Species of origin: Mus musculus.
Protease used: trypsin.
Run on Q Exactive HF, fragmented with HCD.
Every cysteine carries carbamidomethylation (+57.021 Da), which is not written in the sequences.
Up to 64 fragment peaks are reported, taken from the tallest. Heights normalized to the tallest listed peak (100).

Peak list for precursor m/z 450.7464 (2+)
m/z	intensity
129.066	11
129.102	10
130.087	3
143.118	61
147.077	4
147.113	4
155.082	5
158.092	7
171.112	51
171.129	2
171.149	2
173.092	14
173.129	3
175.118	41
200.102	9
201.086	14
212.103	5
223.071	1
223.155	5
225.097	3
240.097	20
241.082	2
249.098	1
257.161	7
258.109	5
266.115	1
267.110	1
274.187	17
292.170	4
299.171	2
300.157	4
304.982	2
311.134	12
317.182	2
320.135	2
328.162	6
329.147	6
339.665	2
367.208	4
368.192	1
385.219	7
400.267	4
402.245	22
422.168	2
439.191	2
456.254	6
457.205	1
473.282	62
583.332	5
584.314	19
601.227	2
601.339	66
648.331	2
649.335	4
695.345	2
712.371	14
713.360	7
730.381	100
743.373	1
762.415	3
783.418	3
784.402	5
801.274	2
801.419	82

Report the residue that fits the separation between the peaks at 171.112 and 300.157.
The gap is 129.045, which matches glutamate (E), residue mass 129.043.

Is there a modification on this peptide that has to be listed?
No.

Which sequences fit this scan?
1) VAEQAQVR (very strong)

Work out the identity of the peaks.
m/z 730.381: y(6)
m/z 801.419: y(7)
m/z 601.339: y(5)
m/z 473.282: y(4)
m/z 143.118: a(2)
m/z 171.112: b(2)
m/z 175.118: y(1)
m/z 402.245: y(3)
m/z 240.097: int EQ-18
m/z 584.314: y(5)-17
m/z 274.187: y(2)
m/z 712.371: y(6)-18
m/z 201.086: int AE
m/z 173.092: int AE-28
m/z 311.134: int AEQ-18
m/z 200.102: int QA
m/z 385.219: y(3)-17
m/z 713.360: y(6)-17
m/z 257.161: y(2)-17
m/z 158.092: y(1)-17
m/z 456.254: y(4)-17
m/z 328.162: int QAQ
m/z 329.147: int AEQ
m/z 258.109: int EQ
m/z 300.157: b(3)
m/z 299.171: int AQV
m/z 457.205: int EQAQ